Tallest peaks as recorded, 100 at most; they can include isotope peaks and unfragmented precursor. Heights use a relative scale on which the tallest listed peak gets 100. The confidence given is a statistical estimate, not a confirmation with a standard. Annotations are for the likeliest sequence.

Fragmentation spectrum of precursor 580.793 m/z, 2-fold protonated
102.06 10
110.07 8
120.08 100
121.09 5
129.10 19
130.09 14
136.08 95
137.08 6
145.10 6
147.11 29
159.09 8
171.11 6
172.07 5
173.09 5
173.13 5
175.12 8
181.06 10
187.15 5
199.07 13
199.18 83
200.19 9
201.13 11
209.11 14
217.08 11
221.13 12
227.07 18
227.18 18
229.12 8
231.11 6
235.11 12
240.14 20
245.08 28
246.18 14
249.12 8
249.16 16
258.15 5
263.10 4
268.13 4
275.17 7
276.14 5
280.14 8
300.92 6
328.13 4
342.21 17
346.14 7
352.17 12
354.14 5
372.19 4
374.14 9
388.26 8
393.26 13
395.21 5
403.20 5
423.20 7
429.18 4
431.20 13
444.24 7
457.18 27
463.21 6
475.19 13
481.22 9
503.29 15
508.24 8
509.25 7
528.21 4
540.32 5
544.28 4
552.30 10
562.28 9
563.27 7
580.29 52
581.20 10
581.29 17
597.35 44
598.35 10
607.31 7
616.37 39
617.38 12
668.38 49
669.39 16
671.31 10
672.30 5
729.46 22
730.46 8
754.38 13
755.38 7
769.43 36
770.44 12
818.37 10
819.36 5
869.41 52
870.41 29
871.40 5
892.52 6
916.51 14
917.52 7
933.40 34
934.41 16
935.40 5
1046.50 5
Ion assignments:
147.11: y1
246.18: y2
393.26: y3
597.35: y5
668.38: y6
769.43: y7
916.51: y8
245.08: b2
129.10: y1-H2O
130.09: y1-NH3
227.07: b2-H2O
374.14: b3-H2O
475.19: b4-H2O
102.06: a1
217.08: a2
276.14: internal AGF
352.17: internal GFF
120.08: imm F
121.09: imm F isotope
598.35: y5 isotope
669.39: y6 isotope
770.44: y7 isotope
917.52: y8 isotope
Best match: EDFTAGFFVK (99%)
Theoretical neutral mass: 1159.5550 Da
Explained intensity: 33%
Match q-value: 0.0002
Precursor neutral mass: 1159.571 Da

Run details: Sample conditions: material: bacterial cells; medium: meat simulation medium; time: exponential growth phase. Digestion enzyme: trypsin. Peptides were fragmented with HCD and the spectra were recorded on Q Exactive HF-X.